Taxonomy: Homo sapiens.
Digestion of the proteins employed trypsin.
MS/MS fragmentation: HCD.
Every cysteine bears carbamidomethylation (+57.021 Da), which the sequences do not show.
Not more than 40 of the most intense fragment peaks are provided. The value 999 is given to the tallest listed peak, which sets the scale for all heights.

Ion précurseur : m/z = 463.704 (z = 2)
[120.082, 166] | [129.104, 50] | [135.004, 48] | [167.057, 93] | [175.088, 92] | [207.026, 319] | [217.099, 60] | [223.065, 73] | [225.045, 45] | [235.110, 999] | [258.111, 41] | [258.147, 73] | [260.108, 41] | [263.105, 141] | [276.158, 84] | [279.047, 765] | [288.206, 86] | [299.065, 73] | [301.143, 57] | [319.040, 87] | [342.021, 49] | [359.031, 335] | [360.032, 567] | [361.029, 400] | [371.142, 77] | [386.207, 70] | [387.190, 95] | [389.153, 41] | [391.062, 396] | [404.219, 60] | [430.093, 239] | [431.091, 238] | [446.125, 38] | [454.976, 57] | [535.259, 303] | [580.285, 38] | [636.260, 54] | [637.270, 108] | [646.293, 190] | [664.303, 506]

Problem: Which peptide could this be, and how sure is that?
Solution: DFEMQEK
Assignment confidence: 98%

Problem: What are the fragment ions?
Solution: 120.08 Imm-F | 129.10 y1-H2O | 235.11 a2 | 258.15 y2-H2O | 263.11 b2 | 276.16 y2 | 371.14 EMQ-H2O internal | 386.21 y3-H2O | 387.19 y3-NH3 | 389.15 EMQ internal | 404.22 y3 | 535.26 y4 | 646.29 y5-H2O | 664.30 y5

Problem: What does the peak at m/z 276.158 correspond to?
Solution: The peak at m/z 276.158 belongs to y2, i.e. the last 2 residues (EK), charge 1+.

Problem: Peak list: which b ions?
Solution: b2.